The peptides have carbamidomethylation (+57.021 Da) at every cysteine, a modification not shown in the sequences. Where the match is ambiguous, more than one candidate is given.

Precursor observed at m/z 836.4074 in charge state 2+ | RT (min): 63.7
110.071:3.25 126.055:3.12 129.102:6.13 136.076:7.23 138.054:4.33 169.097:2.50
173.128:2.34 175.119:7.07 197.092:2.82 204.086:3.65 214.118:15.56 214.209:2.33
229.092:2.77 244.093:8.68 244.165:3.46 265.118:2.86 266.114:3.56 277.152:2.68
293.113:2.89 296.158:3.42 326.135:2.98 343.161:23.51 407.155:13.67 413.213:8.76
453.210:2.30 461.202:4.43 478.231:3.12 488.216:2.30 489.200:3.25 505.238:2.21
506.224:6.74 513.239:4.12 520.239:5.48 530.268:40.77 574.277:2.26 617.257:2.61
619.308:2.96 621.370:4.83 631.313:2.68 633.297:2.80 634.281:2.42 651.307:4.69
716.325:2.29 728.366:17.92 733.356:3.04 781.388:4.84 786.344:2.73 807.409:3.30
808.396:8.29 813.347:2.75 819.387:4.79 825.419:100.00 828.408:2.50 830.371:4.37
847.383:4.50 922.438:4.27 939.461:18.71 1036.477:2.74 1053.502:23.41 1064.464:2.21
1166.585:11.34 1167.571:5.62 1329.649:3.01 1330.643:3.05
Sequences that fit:
1) VNEYLNNPPTPGSNR [99%]
PTMs: none
Intensity explained: 81%
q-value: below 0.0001
Peak assignments:
| m/z | ion |
|---|---|
| 825.42 | y8 |
| 530.27 | y5 |
| 343.16 | b3 |
| 1053.50 | y10 |
| 939.46 | y9 |
| 728.37 | y7 |
| 214.12 | b2 |
| 407.16 | internal NEY |
| 1166.59 | y11 |
| 413.21 | y8^2 |
| 244.09 | internal NE |
| 808.40 | y8-17 |
| 136.08 | imm(Y) |
| 175.12 | y1 |
| 506.22 | b4 |
| 520.24 | internal NEYL |
| 830.37 | b7-17 |
| 922.44 | y9-17 |
| 513.24 | y5-17 |
| 296.16 | internal PPT |
| 807.41 | y8-18 |
| 489.20 | b4-17 |
| 478.23 | a4 |
| 1330.64 | y12 isotope |
| 733.36 | b6 |
| 1329.65 | y12 |
| 326.14 | b3-17 |
| 619.31 | b5 |
| 293.11 | internal EY |
| 265.12 | internal EY-28 |
| 197.09 | b2-17 |
| 229.09 | internal NN |
| 1036.48 | y10-17 |
| 277.15 | internal YL |
| 631.31 | y6 |
| 488.22 | b4-18 |
| 716.33 | b6-17 |
| 505.24 | internal YLNN |

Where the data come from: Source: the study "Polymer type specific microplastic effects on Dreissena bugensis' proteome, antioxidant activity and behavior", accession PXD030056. organism=Dreissena rostriformis bugensis. Digest: trypsin. For these measurements the instrument was Q Exactive HF-X.